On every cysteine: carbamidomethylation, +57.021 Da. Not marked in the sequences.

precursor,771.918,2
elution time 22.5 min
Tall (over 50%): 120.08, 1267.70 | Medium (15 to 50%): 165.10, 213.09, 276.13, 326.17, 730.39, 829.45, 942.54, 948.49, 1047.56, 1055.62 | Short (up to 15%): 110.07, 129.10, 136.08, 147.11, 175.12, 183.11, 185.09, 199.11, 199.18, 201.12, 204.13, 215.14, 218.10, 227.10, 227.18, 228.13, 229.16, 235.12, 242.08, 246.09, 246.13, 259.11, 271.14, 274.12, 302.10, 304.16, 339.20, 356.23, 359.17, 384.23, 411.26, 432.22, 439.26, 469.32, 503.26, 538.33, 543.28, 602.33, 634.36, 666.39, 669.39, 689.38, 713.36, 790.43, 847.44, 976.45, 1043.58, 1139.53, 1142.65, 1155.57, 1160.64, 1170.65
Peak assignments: 120.08 is Imm-F; 175.12 is y1; 185.09 is int. PD-CO; 199.18 is int. LL-CO; 213.09 is int. PD; 227.18 is int. LL; 228.13 is int. VQ; 259.11 is b2-NH3; 276.13 is b2; 304.16 is y2; 326.17 is int. PDL; 432.22 is y3; 439.26 is int. PDLL; 503.26 is y4; 538.33 is int. PDLLV; 602.33 is y5; 666.39 is int. PDLLVQ; 689.38 is y12-H2O++; 713.36 is y6-NH3; 730.39 is y6; 829.45 is y7; 942.54 is y8; 1055.62 is y9; 1170.65 is y10; 1267.70 is y11
Possible identities:
1. FQPDLLVQVAQER (confidence 0.99)
Modifications: none; Formula: C69H111N19O21; Calculated mass: 1541.8202 Da; Intensity explained: 63%; Backbone bonds with an ion: 11 of 12; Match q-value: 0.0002; Protein match: Chemotaxis protein CheV (VC_2006, Q9KQJ2); Precursor neutral mass: 1541.821 Da; Order taken from the database: F1-Q2

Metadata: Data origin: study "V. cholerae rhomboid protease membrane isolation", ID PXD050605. The sample material stems from Vibrio cholerae O1 biovar El Tor str. N16961. The sample: strain: N16961; material: membrane fraction; fraction: gel band 10. Proteolytic enzyme: trypsin. The experiment used Orbitrap Fusion Lumos as its mass spectrometer.